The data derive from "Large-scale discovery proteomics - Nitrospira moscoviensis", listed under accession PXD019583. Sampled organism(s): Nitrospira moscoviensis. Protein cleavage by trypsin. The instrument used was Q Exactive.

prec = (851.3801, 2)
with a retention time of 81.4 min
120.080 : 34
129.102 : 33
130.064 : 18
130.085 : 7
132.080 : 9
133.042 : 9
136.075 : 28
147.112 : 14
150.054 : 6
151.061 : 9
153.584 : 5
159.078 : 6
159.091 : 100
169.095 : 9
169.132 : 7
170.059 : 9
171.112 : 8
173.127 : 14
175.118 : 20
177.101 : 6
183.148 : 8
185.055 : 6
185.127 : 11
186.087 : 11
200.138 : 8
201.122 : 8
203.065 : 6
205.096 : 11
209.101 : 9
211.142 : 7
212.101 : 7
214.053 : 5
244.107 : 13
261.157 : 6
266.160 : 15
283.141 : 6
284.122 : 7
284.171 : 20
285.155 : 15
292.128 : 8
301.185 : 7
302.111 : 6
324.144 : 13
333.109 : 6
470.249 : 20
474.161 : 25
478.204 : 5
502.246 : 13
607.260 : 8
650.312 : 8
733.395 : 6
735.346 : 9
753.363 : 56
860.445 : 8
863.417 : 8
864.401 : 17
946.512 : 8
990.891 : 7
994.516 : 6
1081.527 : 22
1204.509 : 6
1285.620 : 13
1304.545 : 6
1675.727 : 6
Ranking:
#1 DDWGFSIQPADWHK: firm
Elemental formula: C79H104N20O23
Calculated mass: 1700.7583 Da
Matched intensity: 62%
Backbone bonds with an ion: 8 of 13
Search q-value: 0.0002
Protein's organism: Nitrospira moscoviensis
Measured neutral mass: 1700.746 Da
Order not shown by the fragments: D1-W3, I7-Q8, P9-D11
Peak identities: 159.091 is W immonium, 753.363 is y(6), 120.080 is F immonium, 129.102 is y(1)-H2O, 474.161 is b(4), 1081.527 is y(9), 284.171 is y(2), 470.249 is y(3), 864.401 is y(7)-NH3, 266.160 is y(2)-H2O, 173.127 is int(SI-CO), 147.112 is y(1), 1285.620 is y(11), 244.107 is int(WG), 324.144 is int(WH), 205.096 is int(GF), 735.346 is y(6)-H2O, 169.095 is int(PA), 201.122 is int(SI), 863.417 is y(7)-H2O, 292.128 is int(GFS), 607.260 is int(PADWH), 284.122 is int(PAD), 130.085 is y(1)-NH3, 203.065 is a(2), 302.111 is int(DW), 994.516 is y(8), 177.101 is int(GF-CO), 478.204 is int(WGFS)